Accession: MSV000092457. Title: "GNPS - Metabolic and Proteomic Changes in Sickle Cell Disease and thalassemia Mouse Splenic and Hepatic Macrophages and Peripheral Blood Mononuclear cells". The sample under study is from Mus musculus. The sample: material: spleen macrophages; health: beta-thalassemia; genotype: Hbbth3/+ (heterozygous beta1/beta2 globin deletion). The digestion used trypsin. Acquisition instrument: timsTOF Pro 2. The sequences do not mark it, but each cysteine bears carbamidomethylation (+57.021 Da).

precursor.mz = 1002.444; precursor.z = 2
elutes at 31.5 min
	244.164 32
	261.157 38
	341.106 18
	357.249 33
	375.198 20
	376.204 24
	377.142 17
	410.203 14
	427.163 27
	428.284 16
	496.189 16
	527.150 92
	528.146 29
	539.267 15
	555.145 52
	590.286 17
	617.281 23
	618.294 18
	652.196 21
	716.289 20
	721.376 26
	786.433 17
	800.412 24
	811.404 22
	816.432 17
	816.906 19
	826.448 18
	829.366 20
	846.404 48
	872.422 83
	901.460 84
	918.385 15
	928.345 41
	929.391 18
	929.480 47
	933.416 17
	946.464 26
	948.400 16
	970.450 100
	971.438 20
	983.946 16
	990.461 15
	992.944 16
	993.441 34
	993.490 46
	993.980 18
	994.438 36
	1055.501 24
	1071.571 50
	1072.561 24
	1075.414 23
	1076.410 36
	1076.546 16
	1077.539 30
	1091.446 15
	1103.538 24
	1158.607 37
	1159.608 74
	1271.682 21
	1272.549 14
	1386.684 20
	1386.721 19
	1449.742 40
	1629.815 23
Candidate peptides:
1. CCN(-17.03)HPYLFPVAAM(+15.99)EAPK: 35%
Observed mass: 2002.873 Da
Interpreted peaks: y2 = 244.164, a4 = 527.150, b4 = 555.145, b5 = 652.196, b7 = 928.345, b16^2 = 929.391, y9 = 929.480, precursor-CH4SO^2 = 970.450, precursor-H2O^2 = 993.441, b8 = 1075.414, y10 = 1076.546, y13 = 1449.742